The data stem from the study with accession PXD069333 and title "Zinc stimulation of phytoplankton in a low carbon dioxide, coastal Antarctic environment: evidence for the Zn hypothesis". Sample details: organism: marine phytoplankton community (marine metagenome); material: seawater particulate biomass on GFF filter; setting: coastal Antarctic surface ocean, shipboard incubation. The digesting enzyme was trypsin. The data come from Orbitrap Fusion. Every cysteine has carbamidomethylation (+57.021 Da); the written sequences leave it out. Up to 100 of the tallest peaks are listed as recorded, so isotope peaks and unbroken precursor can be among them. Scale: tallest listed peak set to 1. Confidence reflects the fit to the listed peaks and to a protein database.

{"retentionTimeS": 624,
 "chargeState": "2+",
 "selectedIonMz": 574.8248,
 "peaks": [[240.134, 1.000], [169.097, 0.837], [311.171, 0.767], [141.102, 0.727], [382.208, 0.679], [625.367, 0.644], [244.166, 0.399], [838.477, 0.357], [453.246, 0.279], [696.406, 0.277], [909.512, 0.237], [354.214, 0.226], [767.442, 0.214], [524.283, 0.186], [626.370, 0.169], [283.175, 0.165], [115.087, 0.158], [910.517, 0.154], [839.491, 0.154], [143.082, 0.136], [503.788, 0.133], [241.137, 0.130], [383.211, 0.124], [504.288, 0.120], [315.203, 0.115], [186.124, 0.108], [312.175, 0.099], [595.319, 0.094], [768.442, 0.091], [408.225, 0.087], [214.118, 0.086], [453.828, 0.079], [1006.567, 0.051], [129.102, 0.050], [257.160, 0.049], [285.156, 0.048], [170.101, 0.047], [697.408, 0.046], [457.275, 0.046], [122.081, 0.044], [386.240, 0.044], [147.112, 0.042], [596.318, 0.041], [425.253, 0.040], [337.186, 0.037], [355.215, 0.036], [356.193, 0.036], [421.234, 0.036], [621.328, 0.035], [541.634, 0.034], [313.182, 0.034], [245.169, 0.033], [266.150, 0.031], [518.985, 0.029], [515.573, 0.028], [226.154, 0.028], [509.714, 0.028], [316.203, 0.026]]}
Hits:
1. AAPAAAAPAPAAAK, firm
PTMs: none | Elemental formula: C51H85N15O15 | Calculated mass: 1147.6350 Da | Error: +0.1 ppm | Matched intensity: 86% | Backbone bonds with an ion: 9 of 13 | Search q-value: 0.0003 | Precursor neutral mass: 1147.635 Da | Residues the ladder does not order: P10-A13
Assignments:
115.087 → a2
129.102 → y1-H2O
141.102 → int AP-CO
143.082 → b2
147.112 → y1
169.097 → int AP
170.101 → int AP isotope
214.118 → int AAA
240.134 → b3
241.137 → b3 isotope
266.150 → int PAP
283.175 → a4
285.156 → int AAAA
311.171 → b4
312.175 → b4 isotope
337.186 → int APAP
354.214 → a5
355.215 → a5 isotope
382.208 → b5
383.211 → b5 isotope
408.225 → int PAPAA
425.253 → a6
453.246 → b6
457.275 → y5
503.788 → y12++
504.288 → y12++ isotope
524.283 → b7
621.328 → b8
625.367 → y7
626.370 → y7 isotope
696.406 → y8
697.408 → y8 isotope
767.442 → y9
768.442 → y9 isotope
838.477 → y10
909.512 → y11
910.517 → y11 isotope
1006.567 → y12